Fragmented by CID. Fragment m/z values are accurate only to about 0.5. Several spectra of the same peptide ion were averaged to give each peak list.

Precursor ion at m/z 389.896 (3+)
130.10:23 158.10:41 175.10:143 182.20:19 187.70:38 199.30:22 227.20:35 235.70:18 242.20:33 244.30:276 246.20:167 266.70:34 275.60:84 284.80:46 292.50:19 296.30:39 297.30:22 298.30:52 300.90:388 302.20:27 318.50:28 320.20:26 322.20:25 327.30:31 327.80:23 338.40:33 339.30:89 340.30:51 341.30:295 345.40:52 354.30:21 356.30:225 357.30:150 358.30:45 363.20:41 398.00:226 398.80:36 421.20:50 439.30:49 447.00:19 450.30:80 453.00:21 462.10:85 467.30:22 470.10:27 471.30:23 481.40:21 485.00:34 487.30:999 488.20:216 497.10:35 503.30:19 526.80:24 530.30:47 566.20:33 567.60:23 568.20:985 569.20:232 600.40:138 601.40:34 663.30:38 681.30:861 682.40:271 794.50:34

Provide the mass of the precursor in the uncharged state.
The m/z less the proton mass (1.00728), all multiplied by 3, is 1166.666 Da.

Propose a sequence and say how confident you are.
EPVLEIIQAR
Confidence: 98%
Close rivals: n/a

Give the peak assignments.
{"175.10": "y1", "246.20": "y2", "487.30": "y4", "244.30": "y4²⁺", "600.40": "y5", "300.90": "y5²⁺", "227.20": "b2", "439.30": "b4", "568.20": "b5", "681.30": "b6", "341.30": "b6²⁺", "794.50": "b7", "398.00": "b7²⁺", "158.10": "y1-NH3", "421.20": "b4-H2O", "275.60": "b5-H2O²⁺", "356.30": "y6-H2O²⁺ or y3-H2O", "488.20": "y4 M+1", "569.20": "b5 M+1", "601.40": "y5 M+1", "682.40": "b6 M+1"}

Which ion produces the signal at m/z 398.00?
At m/z 398.00: b7²⁺, corresponding to the first 7 residues (EPVLEII), charge 2+.